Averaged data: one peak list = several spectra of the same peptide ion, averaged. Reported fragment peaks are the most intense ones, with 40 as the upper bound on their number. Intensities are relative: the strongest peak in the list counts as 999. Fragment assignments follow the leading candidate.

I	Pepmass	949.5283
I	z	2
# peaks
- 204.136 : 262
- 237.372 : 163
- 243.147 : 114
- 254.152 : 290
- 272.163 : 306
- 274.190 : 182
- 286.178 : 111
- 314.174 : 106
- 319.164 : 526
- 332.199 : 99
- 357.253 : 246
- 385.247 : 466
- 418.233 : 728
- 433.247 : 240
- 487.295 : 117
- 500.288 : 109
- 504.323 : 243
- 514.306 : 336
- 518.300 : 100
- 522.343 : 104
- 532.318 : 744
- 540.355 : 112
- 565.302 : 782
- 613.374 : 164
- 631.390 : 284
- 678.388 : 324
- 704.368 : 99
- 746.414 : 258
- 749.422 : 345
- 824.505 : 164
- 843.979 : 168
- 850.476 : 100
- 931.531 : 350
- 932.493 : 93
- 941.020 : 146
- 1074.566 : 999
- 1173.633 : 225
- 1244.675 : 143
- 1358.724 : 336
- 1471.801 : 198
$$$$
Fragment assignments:
y10: 1074.566
y13: 1358.724
y11: 1173.633
y14: 1471.801
b8: 824.505
p-NH3++: 941.020
y12: 1244.675
b5: 540.355
b5-H2O: 522.343
Top hit: ALNKLNAVPTTAYPTPAR
Probability: 90%
Monoisotopic mass: 1897.0421 Da
Matched intensity: 22%
Source protein: dTDP-4-dehydrorhamnose reductase (rfbD, P37760)
Protein positions: 242-259
Taxon: Escherichia coli

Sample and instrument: The sample was taken from Escherichia coli. Method used for fragmentation: HCD.